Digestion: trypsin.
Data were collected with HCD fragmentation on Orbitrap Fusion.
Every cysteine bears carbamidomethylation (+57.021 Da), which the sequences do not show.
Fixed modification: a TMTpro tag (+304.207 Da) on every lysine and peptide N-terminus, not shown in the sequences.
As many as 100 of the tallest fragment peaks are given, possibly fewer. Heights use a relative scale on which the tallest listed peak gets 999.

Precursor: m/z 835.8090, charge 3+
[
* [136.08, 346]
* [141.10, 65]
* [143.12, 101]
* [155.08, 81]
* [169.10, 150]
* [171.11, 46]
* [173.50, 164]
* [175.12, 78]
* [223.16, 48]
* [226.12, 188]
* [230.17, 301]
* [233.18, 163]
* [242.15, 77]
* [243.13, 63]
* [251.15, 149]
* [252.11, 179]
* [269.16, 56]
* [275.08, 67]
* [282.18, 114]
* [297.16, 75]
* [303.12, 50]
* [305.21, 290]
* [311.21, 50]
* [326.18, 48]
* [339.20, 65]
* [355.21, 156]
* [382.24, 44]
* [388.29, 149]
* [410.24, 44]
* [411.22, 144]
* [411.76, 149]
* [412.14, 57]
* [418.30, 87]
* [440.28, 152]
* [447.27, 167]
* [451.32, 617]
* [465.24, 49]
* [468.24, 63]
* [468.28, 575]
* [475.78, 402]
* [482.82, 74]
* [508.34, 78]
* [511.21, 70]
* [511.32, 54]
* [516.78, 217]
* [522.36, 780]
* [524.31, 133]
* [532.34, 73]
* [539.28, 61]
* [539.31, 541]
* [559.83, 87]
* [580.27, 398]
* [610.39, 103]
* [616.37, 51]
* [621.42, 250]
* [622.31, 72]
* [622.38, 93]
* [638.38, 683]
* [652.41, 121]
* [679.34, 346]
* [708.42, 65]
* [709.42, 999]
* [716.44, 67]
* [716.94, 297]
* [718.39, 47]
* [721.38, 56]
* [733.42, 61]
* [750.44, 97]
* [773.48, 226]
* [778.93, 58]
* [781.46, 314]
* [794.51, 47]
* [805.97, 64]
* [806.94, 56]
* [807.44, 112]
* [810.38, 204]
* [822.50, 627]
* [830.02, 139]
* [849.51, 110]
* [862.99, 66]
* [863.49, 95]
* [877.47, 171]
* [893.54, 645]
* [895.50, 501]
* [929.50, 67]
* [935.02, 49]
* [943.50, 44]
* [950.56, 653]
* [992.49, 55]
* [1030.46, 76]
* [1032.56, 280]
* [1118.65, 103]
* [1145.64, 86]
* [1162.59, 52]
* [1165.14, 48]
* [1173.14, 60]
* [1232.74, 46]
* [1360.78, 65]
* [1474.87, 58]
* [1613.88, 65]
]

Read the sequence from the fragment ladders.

The precursor's neutral mass is 2504.405 Da, given m/z 835.8090 and charge 3+.

y series, C-terminal residue first, counted from water plus a proton (19.018):
y1 451.32: +432.30 = K(+304.21)
y2 522.36: +71.04 = A
y3 621.42: +99.06 = V
y4 781.46: +160.04 = C(+57.02)
y5 895.50: +114.04 = N
y6 1032.56: +137.06 = H
y7 1145.64: +113.08 = L/I
Spacing between the final y ion and MH+: 1359.77 = an open gap

b ions in order from the N-terminus, measured from a proton (1.007):
b1 468.28: +467.27 = Y with the terminal +304.21
b2 539.31: +71.03 = A
b3 638.38: +99.07 = V
b4 709.42: +71.04 = A
b5 822.50: +113.08 = L/I
b6 893.54: +71.04 = A
b7 950.56: +57.02 = G
b9 1118.65: +168.09 = a gap that could be A + P
b11 1360.78: +242.13 = a gap that could be E + L/I

Putting the steps together: YAVALAG<168.09><242.13>LHNCVAK. This is not a full sequence. I and L are not distinguished.

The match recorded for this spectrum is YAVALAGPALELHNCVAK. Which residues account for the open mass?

168.09: PA, 168.090 by calculation
242.13: LE, 242.127 by calculation
The whole peptide comes to 2504.407 Da, against 2504.405 measured.

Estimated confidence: very high, 99%
Ion assignments: 709.42 b4, 522.36 y2, 638.38 b3, 950.56 b7, 893.54 b6, 822.50 b5, 451.32 y1, 468.28 b1, 539.31 b2, 895.50 y5, 136.08 immonium Y, 781.46 y4, 305.21 intact tag, 1032.56 y6, 621.42 y3, 516.78 y6++, 226.12 AGP internal, 252.11 HN internal, 440.28 a1, 169.10 PA internal, 251.15 LH internal, 411.22 PALE internal, 524.31 PALEL internal, 282.18 PAL internal, 1118.65 b9, 610.39 a3, 143.12 AV-CO internal, 863.49 b14++ M+1, 1145.64 y7, 155.08 GP internal, 242.15 AVA internal, 297.16 AGPA internal, 511.21 HNCV internal, 275.08 NC internal, 862.99 b14++, 1360.78 b11, 339.20 LAGP internal, 141.10 PA-CO internal, 805.97 b13++, 243.13 LE internal, 412.14 HNC internal, 806.94 y12++, 511.32 a2, 223.16 LH-CO internal, 794.51 a5, 171.11 AV internal